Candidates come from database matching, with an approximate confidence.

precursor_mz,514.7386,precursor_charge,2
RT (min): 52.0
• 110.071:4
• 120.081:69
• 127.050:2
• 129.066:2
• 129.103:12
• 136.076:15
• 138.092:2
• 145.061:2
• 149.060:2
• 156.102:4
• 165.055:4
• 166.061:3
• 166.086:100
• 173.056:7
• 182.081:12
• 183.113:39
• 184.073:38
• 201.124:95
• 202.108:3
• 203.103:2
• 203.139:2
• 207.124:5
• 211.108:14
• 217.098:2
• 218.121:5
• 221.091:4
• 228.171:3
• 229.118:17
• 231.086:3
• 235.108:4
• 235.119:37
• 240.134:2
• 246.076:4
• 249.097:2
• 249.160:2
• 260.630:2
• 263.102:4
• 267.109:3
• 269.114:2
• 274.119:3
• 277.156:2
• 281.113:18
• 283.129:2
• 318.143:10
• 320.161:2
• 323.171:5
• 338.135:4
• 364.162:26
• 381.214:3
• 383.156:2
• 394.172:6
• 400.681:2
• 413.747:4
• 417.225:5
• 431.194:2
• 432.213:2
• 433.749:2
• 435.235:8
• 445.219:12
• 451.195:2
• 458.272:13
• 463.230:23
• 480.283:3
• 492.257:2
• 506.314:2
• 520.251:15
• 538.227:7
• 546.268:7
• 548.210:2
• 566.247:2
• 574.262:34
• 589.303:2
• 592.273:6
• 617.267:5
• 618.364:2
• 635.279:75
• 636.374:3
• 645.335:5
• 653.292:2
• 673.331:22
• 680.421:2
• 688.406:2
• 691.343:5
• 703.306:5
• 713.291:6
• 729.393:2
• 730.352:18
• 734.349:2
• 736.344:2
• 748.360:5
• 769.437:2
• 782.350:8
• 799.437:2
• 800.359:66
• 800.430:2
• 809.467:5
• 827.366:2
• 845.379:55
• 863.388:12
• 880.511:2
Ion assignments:
* 166.086 = y1 +F
* 281.113 = y2 +D
* 338.135 = y3 +G
* 566.247 = y5 +EV
* 703.306 = y6 +H
* 800.359 = y7 +P
* 400.681 = y7 2+
* 229.118 = b2 +EV
* 463.230 = b4 +PH
* 592.273 = b5 +E
* 691.343 = b6 +V
* 748.360 = b7 +G
* 863.388 = b8 +D
* 263.102 = y2-H2O
* 782.350 = y7-H2O
* 211.108 = b2-H2O
* 445.219 = b4-H2O
* 574.262 = b5-H2O
* 673.331 = b6-H2O
* 730.352 = b7-H2O
* 845.379 = b8-H2O
* 201.124 = a2
* 435.235 = a4
* 145.061 = int. GD-CO
* 173.056 = int. GD
* 207.124 = int. PH-CO
* 235.119 = int. PH
* 249.097 = int. HE-H2O
* 267.109 = int. HE
* 364.162 = int. PHE
* 520.251 = int. PHEVG
* 635.279 = int. PHEVGD
* 110.071 = H immonium
* 120.081 = F immonium
Peptide call: EVPHEVGDF
Confidence in the match: very high, 99%
Modifications: none; Precursor error: +1.5 ppm; Share of listed intensity explained: 71%; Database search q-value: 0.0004; Neutral mass: 1027.463 Da; Order not fixed by the main ion series: E1-V2

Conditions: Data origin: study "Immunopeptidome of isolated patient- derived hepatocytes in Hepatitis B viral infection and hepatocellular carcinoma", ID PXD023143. Sample source (organism): Homo sapiens. No protease digestion was performed before the peptides were measured. Fragmentation was carried out by HCD, with Orbitrap Fusion Lumos as the instrument.